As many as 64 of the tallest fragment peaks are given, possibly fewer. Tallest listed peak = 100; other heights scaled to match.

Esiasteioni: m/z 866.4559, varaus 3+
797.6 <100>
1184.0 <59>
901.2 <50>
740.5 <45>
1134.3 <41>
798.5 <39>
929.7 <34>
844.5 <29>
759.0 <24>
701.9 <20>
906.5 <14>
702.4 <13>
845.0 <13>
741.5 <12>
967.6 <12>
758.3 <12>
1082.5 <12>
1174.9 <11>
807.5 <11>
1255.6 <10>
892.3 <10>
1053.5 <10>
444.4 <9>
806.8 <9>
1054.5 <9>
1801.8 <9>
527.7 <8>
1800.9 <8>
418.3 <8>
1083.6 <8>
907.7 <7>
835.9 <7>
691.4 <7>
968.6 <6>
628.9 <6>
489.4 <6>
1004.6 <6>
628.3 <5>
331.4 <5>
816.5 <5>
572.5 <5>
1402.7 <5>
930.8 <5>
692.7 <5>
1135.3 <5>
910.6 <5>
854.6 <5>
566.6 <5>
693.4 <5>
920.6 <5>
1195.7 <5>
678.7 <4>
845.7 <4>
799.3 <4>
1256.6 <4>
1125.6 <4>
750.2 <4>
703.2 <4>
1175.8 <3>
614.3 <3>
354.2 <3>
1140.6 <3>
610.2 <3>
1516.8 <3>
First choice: [TMTpro]-LASDSQFSDFLDGLGPAQLVGR
P(correct): 99%
Share of listed intensity explained: 77%
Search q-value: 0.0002
Species: Mus musculus
Order taken from the database: S3-D4, S5-Q6, P16-A17, G21-R22
Peak annotations: 797.6 = y8; 1184.0 = b20^2; 901.2 = b14^2; 740.5 = y7; 1134.3 = b19^2; 798.5 = y8 M+1; 929.7 = b15^2; 844.5 = b13^2; 701.9 = b10^2; 906.5 = b6; 741.5 = y7 M+1; 967.6 = y10; 758.3 = b11^2; 1082.5 = y11; 1174.9 = b20-H2O^2; 1255.6 = b9; 1053.5 = b7; 444.4 = y4; 806.8 = b12-H2O^2; 1801.8 = b14 M+1; 1800.9 = b14; 418.3 = b1; 1083.6 = y11 M+1; 907.7 = b6 M+1; 691.4 = b4; 968.6 = y10 M+1; 489.4 = b2; 1004.6 = b17-H2O^2; 331.4 = y3; 572.5 = y5; 1402.7 = b10; 920.6 = b15-H2O^2; 1195.7 = y12; 1256.6 = b9 M+1; 1140.6 = b8

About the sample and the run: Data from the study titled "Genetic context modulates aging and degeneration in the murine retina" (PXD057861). The sample was sourced from Mus musculus. Conditions of this sample: material: retina; mixed conditions: nine mouse strains at 4, 12 and 18 months, both sexes, plus pooled carrier channel. Enzyme: trypsin. Instrument: Orbitrap Eclipse, CID. Fragment m/z values are accurate only to about 0.5.